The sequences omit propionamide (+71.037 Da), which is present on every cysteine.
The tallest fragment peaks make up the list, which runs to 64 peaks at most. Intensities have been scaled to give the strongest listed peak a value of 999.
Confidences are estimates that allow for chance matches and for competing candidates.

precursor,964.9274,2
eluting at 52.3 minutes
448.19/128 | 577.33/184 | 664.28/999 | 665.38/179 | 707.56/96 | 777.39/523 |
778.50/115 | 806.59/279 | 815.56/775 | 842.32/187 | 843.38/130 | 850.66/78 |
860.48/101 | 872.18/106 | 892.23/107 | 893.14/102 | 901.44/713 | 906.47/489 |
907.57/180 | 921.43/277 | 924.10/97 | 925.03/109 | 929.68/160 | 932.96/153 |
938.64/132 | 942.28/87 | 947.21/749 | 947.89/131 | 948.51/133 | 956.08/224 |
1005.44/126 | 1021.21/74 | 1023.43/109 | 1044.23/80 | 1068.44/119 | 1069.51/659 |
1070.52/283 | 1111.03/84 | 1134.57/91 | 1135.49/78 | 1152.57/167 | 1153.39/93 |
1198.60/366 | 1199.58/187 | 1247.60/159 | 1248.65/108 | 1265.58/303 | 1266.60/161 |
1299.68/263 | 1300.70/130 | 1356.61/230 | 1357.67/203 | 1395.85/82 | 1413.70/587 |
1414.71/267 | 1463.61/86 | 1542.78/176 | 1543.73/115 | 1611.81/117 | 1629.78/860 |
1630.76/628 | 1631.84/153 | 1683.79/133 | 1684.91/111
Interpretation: WISEGGTEYEISESDAR
Certainty: confident, 99%
Other contenders: n/a
PTMs: none
Formula: C82H121N21O33
Calculated mass: 1927.8436 Da
Mass error: -1.7 ppm
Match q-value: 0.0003
Source protein: Heat shock protein 90 (Heat shock protein HtpG)(High temperature protein G) (htpG, Q18D10)
Position in protein: 152-168
Neutral mass: 1927.840 Da
Fragment ions:
448.19/128 "y_4" | 577.33/184 "y_5" | 664.28/999 "y_6" | 665.38/179 "y_6 iso1" | 707.56/96 "y_13 2+" | 777.39/523 "y_7" |
778.50/115 "y_7 iso1" | 806.59/279 "?" | 815.56/775 "y_15 2+" | 842.32/187 "b_8-H2O" | 843.38/130 "b_8-H2O iso1" | 850.66/78 "?" |
860.48/101 "b_8" | 872.18/106 "y_16 2+" | 892.23/107 "?" | 893.14/102 "?" | 901.44/713 "?" | 906.47/489 "y_8" |
907.57/180 "y_8 iso1" | 921.43/277 "?" | 924.10/97 "?" | 925.03/109 "?" | 929.68/160 "?" | 932.96/153 "?" |
938.64/132 "?" | 942.28/87 "?" | 947.21/749 "?" | 947.89/131 "?" | 948.51/133 "?" | 956.08/224 "precursor-H2O 2+" |
1005.44/126 "b_9-H2O" | 1021.21/74 "?" | 1023.43/109 "b_9" | 1044.23/80 "?" | 1068.44/119 "?" | 1069.51/659 "y_9" |
1070.52/283 "y_9 iso1" | 1111.03/84 "?" | 1134.57/91 "b_10-H2O" | 1135.49/78 "?" | 1152.57/167 "b_10" | 1153.39/93 "b_10 iso1" |
1198.60/366 "y_10" | 1199.58/187 "y_10 iso1" | 1247.60/159 "b_11-H2O" | 1248.65/108 "b_11-H2O iso1" | 1265.58/303 "b_11" | 1266.60/161 "b_11 iso1" |
1299.68/263 "y_11" | 1300.70/130 "y_11 iso1" | 1356.61/230 "y_12" | 1357.67/203 "y_12 iso1" | 1395.85/82 "?" | 1413.70/587 "y_13" |
1414.71/267 "y_13 iso1" | 1463.61/86 "b_13-H2O" | 1542.78/176 "y_14" | 1543.73/115 "y_14 iso1" | 1611.81/117 "?" | 1629.78/860 "y_15" |
1630.76/628 "y_15 iso1" | 1631.84/153 "?" | 1683.79/133 "b_15" | 1684.91/111 "b_15 iso1"

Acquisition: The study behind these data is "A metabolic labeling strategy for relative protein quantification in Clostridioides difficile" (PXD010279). The sample analysed here came from Clostridioides difficile 630. Experimental condition: strain: 630Δerm; material: cells; extract: cytosolic protein fraction; medium: brain heart infusion (BHI) complex medium; time: late exponential phase; internal standard: 15N-labelled cells grown on 15N-CDCM. Proteolysis: trypsin. The mass spectrometer used was LTQ Orbitrap Velos, with CID as the fragmentation method. Fragment tolerance: 0.5 m/z.